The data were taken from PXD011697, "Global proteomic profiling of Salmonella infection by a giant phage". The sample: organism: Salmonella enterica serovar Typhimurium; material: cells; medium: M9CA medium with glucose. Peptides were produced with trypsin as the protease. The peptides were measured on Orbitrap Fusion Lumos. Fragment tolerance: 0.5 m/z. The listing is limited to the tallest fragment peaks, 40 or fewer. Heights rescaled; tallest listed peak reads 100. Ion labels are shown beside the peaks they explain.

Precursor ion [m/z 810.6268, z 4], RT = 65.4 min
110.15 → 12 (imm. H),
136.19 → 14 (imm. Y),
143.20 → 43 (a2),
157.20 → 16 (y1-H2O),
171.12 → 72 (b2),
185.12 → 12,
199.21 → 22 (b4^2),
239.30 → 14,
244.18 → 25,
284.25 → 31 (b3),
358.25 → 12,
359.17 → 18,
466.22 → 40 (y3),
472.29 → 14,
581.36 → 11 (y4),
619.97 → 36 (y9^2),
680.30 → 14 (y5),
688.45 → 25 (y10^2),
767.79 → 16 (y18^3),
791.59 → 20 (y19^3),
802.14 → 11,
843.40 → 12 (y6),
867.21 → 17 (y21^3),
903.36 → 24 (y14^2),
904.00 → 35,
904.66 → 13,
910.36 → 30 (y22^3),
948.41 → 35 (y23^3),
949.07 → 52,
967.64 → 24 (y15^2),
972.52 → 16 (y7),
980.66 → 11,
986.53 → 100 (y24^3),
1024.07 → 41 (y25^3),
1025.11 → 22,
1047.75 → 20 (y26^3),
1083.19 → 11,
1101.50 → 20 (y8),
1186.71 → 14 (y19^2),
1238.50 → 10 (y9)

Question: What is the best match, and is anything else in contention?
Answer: VAILDENIAHDDKPGLYHHEEYVDMC(+57.02)R
Chance of being right: 0.99

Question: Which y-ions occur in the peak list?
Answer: y3, y4, y5, y6, y7, y8, y9, y10, y14, y15, y18, y19, y21, y22, y23, y24, y25 and y26.

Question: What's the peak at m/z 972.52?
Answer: m/z 972.52 is y7: the last 7 residues (EYVDMCR), charge 1+.